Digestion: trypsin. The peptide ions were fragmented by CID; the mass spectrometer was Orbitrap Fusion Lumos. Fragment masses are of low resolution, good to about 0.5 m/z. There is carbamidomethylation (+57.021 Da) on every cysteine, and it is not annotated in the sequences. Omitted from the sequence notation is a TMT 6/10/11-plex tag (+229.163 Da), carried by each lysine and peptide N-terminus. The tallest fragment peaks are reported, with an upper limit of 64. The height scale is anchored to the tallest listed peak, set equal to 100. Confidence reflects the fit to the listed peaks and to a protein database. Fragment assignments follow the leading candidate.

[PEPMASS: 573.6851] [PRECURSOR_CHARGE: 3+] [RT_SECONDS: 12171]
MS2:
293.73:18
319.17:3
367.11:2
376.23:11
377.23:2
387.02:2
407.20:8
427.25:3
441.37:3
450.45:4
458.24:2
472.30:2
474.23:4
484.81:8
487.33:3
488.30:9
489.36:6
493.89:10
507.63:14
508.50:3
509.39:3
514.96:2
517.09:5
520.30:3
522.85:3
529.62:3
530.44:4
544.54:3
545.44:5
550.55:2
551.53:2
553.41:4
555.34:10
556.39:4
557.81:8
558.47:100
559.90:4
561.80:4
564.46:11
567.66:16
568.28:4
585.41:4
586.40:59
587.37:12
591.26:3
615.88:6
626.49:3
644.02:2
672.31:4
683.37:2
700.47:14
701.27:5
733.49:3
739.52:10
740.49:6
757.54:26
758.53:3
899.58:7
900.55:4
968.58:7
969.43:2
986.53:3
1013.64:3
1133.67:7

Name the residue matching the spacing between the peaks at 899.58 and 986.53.
Difference 86.95, in line with serine (S) (residue mass 87.03).

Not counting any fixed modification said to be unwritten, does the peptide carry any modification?
Nope.

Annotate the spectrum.
y1 +K at 376.23, y3 +PL at 586.40, y3^2 at 293.73, y4 +F at 733.49, b7 at 899.58, b8 +S at 986.53, b8^2 at 493.89, b9 +F at 1133.67, b10^2 +P at 615.88, y2-NH3 at 472.30, b8-H2O at 968.58, b8-H2O^2 at 484.81, b9-H2O^2 at 558.47, y1 M+1 at 377.23, y3 M+1 at 587.37, b7 M+1 at 900.55, b8-H2O M+1 at 969.43

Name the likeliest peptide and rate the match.
  IAAVVTDSFPLK - 0.99